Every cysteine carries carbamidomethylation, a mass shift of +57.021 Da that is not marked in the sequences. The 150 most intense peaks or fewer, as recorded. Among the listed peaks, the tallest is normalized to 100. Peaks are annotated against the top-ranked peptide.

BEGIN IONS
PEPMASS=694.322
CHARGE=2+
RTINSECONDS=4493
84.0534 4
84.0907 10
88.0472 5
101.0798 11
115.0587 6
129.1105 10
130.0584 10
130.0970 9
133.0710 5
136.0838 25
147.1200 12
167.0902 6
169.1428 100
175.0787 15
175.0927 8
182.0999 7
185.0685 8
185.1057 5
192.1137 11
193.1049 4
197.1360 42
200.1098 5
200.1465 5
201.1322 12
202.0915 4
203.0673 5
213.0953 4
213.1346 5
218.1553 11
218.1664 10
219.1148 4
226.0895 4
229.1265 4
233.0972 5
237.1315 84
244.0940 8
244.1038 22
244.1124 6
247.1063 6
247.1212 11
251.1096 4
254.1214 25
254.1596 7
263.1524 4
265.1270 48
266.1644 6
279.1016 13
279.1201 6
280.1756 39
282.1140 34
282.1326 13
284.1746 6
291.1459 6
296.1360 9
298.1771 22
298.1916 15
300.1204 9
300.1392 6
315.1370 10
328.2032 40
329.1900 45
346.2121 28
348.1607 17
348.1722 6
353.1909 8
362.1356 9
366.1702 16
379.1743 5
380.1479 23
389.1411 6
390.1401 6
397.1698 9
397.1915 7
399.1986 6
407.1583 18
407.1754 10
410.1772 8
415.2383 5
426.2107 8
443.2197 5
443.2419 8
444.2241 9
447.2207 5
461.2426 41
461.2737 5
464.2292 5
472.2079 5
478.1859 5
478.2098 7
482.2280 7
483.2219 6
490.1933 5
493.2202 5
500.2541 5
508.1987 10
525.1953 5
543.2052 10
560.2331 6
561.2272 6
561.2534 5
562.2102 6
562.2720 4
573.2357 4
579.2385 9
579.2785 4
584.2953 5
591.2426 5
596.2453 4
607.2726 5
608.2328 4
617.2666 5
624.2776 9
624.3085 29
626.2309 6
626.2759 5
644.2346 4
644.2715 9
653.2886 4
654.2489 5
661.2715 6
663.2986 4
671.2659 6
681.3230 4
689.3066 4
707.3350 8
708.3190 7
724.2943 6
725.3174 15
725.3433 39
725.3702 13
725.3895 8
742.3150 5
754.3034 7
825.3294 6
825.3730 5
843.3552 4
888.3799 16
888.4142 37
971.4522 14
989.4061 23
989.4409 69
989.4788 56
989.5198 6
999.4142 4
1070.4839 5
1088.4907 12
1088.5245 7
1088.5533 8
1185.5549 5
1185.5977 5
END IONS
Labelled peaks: 218.1553 y2, 346.2121 y3, 461.2426 y4, 624.3085 y5, 725.3433 y6, 888.4142 y7, 989.4409 y8, 1088.5245 y9, 1185.5977 y10, 203.0673 b2, 300.1204 b3, 663.2986 b6, 329.1900 y3-17, 443.2197 y4-18, 607.2726 y5-17, 707.3350 y6-18, 708.3190 y6-17, 971.4522 y8-18, 584.2953 y10-18^2, 282.1140 b3-18, 482.2280 b5-18, 298.1771 internal PVT, 362.1356 internal TYD-18, 366.1702 internal TYT, 380.1479 internal TYD, 407.1583 internal YDQ
ID: DSPVTYTYDQAK
Match confidence: 99%
Competing matches: n/a
PTMs: none
Calculated monoisotopic mass: 1386.6303 Da
Explained intensity: 28%
Bonds covered: 9 of 11
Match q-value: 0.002
Observed mass: 1386.629 Da

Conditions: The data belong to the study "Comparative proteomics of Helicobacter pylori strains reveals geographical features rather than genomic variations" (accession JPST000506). Recorded for this sample: organism: Helicobacter pylori. The protease used was trypsin.